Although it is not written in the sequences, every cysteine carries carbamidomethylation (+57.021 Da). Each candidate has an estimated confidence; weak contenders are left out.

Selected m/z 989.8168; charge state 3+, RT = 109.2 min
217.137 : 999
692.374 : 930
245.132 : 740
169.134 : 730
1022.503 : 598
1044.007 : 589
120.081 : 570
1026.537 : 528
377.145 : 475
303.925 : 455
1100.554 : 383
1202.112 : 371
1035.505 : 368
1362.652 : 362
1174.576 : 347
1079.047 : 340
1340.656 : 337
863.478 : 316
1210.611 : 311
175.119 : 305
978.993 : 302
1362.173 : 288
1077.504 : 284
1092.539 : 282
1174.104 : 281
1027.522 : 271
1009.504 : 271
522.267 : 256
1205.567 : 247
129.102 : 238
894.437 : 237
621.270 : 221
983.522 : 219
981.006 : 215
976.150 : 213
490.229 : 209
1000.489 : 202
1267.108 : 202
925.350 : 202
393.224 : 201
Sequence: LMFNDFLSSSSDKQNNLYK[+43.0058]GLEAFR
Confidence: 0.40
Competing matches: n/a
Observed mass: 2966.429 Da
Fragment assignments:
mz,ion
120.081,immonium F
175.119,y1+
217.137,a2+
245.132,b2+
377.145,int FND
393.224,y3+
490.229,int NDFL
522.267,y4+
621.270,b5+
692.374,y6+
863.478,y7+
1000.489,y17++
1009.504,y8-NH3+
1026.537,y8+
1035.505,y18-NH3++
1044.007,y18++
1100.554,y19++

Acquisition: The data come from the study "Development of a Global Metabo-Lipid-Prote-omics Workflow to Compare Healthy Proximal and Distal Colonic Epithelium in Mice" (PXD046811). This one is from Mus musculus. Experimental condition: genotype: wild type; health: healthy. Digestion enzyme: trypsin. Fragment spectra were generated by HCD and measured on Q Exactive HF-X.